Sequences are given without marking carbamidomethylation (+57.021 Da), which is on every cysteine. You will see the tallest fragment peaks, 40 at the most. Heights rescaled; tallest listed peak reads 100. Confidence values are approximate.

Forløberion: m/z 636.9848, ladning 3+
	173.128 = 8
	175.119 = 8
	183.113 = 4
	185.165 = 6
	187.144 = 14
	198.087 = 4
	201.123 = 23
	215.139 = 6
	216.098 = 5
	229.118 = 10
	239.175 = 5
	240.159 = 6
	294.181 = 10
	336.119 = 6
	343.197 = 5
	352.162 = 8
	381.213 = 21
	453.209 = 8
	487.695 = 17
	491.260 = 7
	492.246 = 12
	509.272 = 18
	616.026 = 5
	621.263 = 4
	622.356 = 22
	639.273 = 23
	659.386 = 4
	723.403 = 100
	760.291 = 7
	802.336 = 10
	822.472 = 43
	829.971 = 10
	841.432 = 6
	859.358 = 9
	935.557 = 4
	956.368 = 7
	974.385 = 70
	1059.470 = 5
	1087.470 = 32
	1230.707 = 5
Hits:
  VDHTGEYGN[Deamidated]LVTIQSFK (99%)
Modified residues: deamidation on N9 | Formula: C85H129N21O29 | Mass error: +3.2 ppm | Matched intensity: 89% | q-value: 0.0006 | Protein: Serine-protein kinase ATM (ATM, Q13315) | Organism: Homo sapiens | Neutral mass: 1907.933 Da | Order not shown by the fragments: V1-H3, G5-E6, F16-K17
Fragment ions: 294.181 y2; 381.213 y3; 509.272 y4; 622.356 y5; 723.403 y6; 822.472 y7; 935.557 y8; 352.162 b3; 453.209 b4; 639.273 b6; 802.336 b7; 859.358 b8; 974.385 b9; 487.695 b9²⁺; 1087.470 b10; 491.260 y4-H2O; 492.246 y4-NH3; 621.263 b6-H2O; 956.368 b9-H2O; 1059.470 a10; 173.128 int(VT-CO); 183.113 int(VT-H2O); 187.144 int(TI-CO); 198.087 int(QS-H2O); 201.123 int(VT); 215.139 int(TI); 216.098 int(QS); 229.118 int(N[Deamidated]L); 336.119 int(YGN[Deamidated]); 343.197 int(TIQ)

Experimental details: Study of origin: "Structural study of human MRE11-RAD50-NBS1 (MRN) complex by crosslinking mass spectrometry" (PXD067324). Sample: Homo sapiens. Sample conditions: material: purified recombinant MRN complex with ATM and DNA; strain: Expi293F (expression host); treatment: BS3 crosslinking with 80 bp dsDNA, ATP and ATM; extract: in-gel trypsin digest. Protease used: trypsin. These spectra were measured on Orbitrap Exploris 480. Charge deconvolution was applied to those fragments whose charge was readable.